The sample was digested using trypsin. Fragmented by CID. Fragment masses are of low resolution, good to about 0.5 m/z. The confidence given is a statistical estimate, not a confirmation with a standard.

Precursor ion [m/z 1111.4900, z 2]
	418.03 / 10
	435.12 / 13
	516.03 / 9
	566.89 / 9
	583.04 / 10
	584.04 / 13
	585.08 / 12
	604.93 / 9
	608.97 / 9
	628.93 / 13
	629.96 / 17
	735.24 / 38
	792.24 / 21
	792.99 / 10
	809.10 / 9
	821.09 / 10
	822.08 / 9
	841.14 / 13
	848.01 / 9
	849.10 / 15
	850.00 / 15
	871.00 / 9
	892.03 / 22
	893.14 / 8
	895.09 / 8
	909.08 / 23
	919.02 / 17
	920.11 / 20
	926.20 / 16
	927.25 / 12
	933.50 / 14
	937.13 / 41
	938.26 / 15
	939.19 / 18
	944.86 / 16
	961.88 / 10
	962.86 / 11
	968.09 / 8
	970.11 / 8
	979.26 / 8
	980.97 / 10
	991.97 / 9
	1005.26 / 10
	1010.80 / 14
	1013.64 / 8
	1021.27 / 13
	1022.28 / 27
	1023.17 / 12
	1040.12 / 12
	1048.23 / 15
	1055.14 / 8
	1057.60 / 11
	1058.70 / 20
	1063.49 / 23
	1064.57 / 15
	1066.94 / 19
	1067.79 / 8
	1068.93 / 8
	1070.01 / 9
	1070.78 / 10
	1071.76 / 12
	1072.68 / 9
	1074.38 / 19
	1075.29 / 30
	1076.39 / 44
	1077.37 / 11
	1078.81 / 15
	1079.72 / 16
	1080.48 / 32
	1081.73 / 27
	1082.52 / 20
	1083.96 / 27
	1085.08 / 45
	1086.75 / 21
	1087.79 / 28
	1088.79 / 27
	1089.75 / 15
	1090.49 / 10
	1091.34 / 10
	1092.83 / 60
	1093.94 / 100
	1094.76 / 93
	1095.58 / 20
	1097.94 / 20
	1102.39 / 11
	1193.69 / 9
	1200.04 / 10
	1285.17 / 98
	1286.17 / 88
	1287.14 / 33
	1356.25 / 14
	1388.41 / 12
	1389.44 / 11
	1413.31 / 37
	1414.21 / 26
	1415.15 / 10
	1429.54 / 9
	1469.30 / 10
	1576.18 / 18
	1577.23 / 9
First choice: QM(ox)QELYGAPGYFSEAETER
Confidence in the match: very likely
Modifications: oxidation on M2
Calculated monoisotopic mass: 2220.9634 Da
Mass error: +0.9 ppm
Matched intensity: 24%
Residues whose order the peaks leave open: Q1-Y6, P9-Y11, S13-E14, A15-R19
Peak annotations: b4-NH3 or y4-H2O = 516.03, y5 = 604.93, b5-NH3 = 628.93, b6 = 809.10, y7 = 821.09, b7-H2O = 848.01, b7-NH3 = 849.10, a8 = 909.08, b8-H2O = 919.02, b8-NH3 = 920.11, b8 = 937.13, b8 M+1 = 938.26, y8 = 968.09, p-H2O++ = 1102.39, y11 = 1285.17, y11 M+1 = 1286.17, y12 = 1356.25, y13 = 1413.31, y13 M+1 = 1414.21